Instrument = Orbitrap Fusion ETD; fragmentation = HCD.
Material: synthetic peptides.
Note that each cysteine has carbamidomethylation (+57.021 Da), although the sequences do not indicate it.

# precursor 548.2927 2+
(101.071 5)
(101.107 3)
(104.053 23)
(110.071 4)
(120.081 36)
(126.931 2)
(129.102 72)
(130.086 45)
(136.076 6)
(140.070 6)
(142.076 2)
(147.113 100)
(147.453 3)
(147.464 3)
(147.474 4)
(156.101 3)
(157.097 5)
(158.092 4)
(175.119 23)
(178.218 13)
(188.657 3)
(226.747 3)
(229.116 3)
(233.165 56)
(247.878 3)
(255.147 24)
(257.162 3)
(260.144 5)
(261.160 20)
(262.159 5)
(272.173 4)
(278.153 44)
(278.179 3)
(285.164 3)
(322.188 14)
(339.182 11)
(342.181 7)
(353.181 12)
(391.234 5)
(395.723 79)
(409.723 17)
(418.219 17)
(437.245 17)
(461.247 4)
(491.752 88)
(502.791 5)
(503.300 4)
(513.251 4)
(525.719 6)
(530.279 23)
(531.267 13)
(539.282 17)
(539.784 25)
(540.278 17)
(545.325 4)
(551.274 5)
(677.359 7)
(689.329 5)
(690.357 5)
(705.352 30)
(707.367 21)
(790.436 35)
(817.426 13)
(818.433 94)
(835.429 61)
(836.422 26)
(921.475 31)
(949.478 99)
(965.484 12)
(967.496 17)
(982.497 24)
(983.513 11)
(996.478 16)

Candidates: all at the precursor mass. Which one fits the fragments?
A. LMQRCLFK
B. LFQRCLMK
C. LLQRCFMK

B, peptide LFQRCLMK. Matched b and y ions: 5 for A, 16 for B and 7 for C.

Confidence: 99%
Fragment matches: 147.11: y1 +K, 278.15: y2 +M, 391.23: y3 +L, 551.27: y4 +C, 707.37: y5 +R, 835.43: y6 +Q, 418.22: y6(2+), 982.50: y7 +F, 491.75: y7(2+), 261.16: b2 +LF, 545.33: b4 +QR, 705.35: b5 +C, 353.18: b5(2+), 818.43: b6 +L, 409.72: b6(2+), 949.48: b7 +M, 129.10: y1-18, 130.09: y1-17, 260.14: y2-18, 965.48: y7-17, 233.17: a2, 677.36: a5, 790.44: a6, 921.48: a7, 539.28: parent-18(2+), 539.78: parent-17(2+), 101.07: immonium Q, 101.11: immonium K, 104.05: immonium M, 120.08: immonium F